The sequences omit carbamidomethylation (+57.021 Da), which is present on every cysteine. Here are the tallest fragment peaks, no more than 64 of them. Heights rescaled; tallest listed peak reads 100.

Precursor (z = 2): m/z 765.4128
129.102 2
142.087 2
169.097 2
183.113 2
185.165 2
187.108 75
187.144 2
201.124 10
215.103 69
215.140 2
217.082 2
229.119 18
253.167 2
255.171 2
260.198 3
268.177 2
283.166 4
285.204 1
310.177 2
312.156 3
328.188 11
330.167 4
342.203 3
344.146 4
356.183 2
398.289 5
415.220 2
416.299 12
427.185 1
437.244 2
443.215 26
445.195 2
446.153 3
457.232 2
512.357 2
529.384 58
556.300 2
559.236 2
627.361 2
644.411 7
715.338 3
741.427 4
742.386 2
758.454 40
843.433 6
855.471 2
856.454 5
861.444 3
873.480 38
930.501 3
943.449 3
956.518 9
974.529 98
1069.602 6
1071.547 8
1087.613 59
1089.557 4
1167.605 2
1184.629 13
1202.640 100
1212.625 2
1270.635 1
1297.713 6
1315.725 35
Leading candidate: DVIDLTDNDIRKL, almost certain
Chemical formula: C65H112N18O24
Calculated mass: 1528.8097 Da
Intensity explained: 92%
Bonds covered: 10 of 12
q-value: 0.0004
Taxon: Caenorhabditis elegans
Fragment ions:
129.102 2 unassigned
142.087 2 unassigned
169.097 2 unassigned
183.113 2 unassigned
185.165 2 unassigned
187.108 75 a2
187.144 2 internal LT-CO
201.124 10 internal ID-CO
215.103 69 b2
215.140 2 internal LT
217.082 2 internal TD
229.119 18 internal ID
253.167 2 unassigned
255.171 2 unassigned
260.198 3 y2
268.177 2 unassigned
283.166 4 unassigned
285.204 1 internal RK
310.177 2 b3-H2O
312.156 3 internal DLT-H2O
328.188 11 b3
330.167 4 internal DLT
342.203 3 internal IDL
344.146 4 unassigned
356.183 2 unassigned
398.289 5 y3-H2O
415.220 2 a4
416.299 12 y3
427.185 1 unassigned
437.244 2 y7²⁺
443.215 26 b4
445.195 2 internal DLTD
446.153 3 internal TDND
457.232 2 unassigned
512.357 2 y4-NH3
529.384 58 y4
556.300 2 b5
559.236 2 unassigned
627.361 2 unassigned
644.411 7 y5
715.338 3 unassigned
741.427 4 y6-NH3
742.386 2 unassigned
758.454 40 y6
843.433 6 unassigned
855.471 2 y7-H2O
856.454 5 y7-NH3
861.444 3 unassigned
873.480 38 y7
930.501 3 unassigned
943.449 3 unassigned
956.518 9 y8-H2O
974.529 98 y8
1069.602 6 y9-H2O
1071.547 8 unassigned
1087.613 59 y9
1089.557 4 unassigned
1167.605 2 unassigned
1184.629 13 y10-H2O
1202.640 100 y10
1212.625 2 unassigned
1270.635 1 b11
1297.713 6 y11-H2O
1315.725 35 y11

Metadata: The sample under study is from Caenorhabditis elegans. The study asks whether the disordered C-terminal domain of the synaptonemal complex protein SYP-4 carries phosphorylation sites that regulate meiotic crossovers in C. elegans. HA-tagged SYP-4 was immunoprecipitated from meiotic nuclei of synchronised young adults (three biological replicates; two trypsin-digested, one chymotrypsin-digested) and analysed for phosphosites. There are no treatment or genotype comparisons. Recorded for this sample: strain: syp-4::ha(ie29); gfp::cosa-1(meIs8); genotype: HA-tagged SYP-4, GFP-tagged COSA-1; material: meiotic nuclei from germline; time: young adult (48 hours after L1); medium: peptone-enriched nematode growth medium with E. coli OP50; treatment: bait: anti-HA antibody (SYP-4::HA); extract: anti-HA immunoprecipitation, in-gel digestion. The enzyme used for digestion was chymotrypsin.